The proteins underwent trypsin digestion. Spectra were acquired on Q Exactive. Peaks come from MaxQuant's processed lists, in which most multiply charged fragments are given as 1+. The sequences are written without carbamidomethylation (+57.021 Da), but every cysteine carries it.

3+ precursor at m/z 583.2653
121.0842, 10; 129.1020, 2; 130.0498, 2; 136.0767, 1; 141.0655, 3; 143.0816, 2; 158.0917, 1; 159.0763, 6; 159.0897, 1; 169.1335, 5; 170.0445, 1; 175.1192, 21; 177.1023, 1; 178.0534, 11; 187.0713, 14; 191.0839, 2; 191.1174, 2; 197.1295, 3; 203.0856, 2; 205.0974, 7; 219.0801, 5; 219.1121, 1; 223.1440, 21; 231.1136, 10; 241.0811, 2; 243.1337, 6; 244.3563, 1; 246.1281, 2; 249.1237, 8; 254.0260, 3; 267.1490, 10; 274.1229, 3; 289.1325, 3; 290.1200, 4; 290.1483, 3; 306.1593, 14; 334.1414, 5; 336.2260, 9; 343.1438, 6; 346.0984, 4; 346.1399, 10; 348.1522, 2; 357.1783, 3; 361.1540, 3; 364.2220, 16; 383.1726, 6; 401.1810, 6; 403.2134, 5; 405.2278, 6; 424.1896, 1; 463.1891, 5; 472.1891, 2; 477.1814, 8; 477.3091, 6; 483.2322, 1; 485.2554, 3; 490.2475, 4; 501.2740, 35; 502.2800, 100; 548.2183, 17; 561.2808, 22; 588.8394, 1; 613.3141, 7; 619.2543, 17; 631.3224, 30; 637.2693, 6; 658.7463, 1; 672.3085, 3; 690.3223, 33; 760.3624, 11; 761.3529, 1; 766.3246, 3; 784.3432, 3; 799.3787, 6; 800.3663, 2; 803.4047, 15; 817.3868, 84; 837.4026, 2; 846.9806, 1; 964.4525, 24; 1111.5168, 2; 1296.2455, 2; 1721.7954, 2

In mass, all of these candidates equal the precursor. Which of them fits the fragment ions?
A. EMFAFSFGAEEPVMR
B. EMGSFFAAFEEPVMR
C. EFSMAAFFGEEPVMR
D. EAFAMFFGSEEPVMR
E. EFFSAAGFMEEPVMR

C, namely EFSMAAFFGEEPVMR. Looking at matched b and y ions, we get 6 for A, 6 for B, 11 for C, 7 for D and 7 for E.

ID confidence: very strong
Peak assignments:
m/z 175.1192: y1
m/z 306.1593: y2
m/z 405.2278: y3
m/z 502.2800: y4
m/z 631.3224: y5
m/z 760.3624: y6
m/z 817.3868: y7
m/z 964.4525: y8
m/z 1111.5168: y9
m/z 637.2693: b6
m/z 784.3432: b7
m/z 158.0917: y1-NH3
m/z 289.1325: y2-NH3
m/z 485.2554: y4-NH3
m/z 243.1337: y4-NH3^2
m/z 613.3141: y5-H2O
m/z 799.3787: y7-H2O
m/z 800.3663: y7-NH3
m/z 346.1399: b3-H2O
m/z 477.1814: b4-H2O
m/z 548.2183: b5-H2O
m/z 619.2543: b6-H2O
m/z 766.3246: b7-H2O
m/z 249.1237: a2
m/z 143.0816: AA internal
m/z 159.0763: GE-CO internal
m/z 169.1335: PV-CO internal
m/z 177.1023: FG-CO internal
m/z 187.0713: GE internal
m/z 191.0839: SM-CO internal
m/z 191.1174: AF-CO internal
m/z 197.1295: PV internal
m/z 203.0856: MA internal
m/z 205.0974: FG internal
m/z 219.0801: SM internal
m/z 219.1121: AF internal
m/z 274.1229: MAA internal
m/z 290.1483: AAF internal
m/z 334.1414: FGE internal
m/z 361.1540: SMAA internal